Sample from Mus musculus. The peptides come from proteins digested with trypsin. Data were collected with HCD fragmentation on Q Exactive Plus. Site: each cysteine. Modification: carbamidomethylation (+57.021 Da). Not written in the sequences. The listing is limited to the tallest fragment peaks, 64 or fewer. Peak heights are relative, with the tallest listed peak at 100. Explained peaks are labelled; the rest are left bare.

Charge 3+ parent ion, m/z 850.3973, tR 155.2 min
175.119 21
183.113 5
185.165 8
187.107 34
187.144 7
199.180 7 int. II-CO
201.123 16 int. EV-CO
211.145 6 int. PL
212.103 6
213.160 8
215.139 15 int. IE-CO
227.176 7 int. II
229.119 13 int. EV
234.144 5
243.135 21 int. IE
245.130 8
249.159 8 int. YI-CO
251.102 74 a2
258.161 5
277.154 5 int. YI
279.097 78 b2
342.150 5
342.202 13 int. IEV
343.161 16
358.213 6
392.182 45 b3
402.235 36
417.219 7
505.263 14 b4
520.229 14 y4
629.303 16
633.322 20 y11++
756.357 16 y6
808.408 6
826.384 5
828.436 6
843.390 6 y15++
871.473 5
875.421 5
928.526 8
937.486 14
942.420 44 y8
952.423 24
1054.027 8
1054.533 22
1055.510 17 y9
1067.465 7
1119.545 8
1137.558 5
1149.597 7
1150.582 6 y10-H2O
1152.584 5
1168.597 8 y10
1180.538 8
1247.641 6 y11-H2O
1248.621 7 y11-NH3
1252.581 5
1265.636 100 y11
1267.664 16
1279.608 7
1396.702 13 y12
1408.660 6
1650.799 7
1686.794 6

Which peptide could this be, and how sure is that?
DYIIEVMDSSMPLIGEHVEEDK
Probability correct: 0.99

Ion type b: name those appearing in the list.
b2, b3 and b4.

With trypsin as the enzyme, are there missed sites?
No site was missed.

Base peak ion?
Assignment for m/z 1265.636: y11, i.e. the last 11 residues (PLIGEHVEEDK), charge 1+.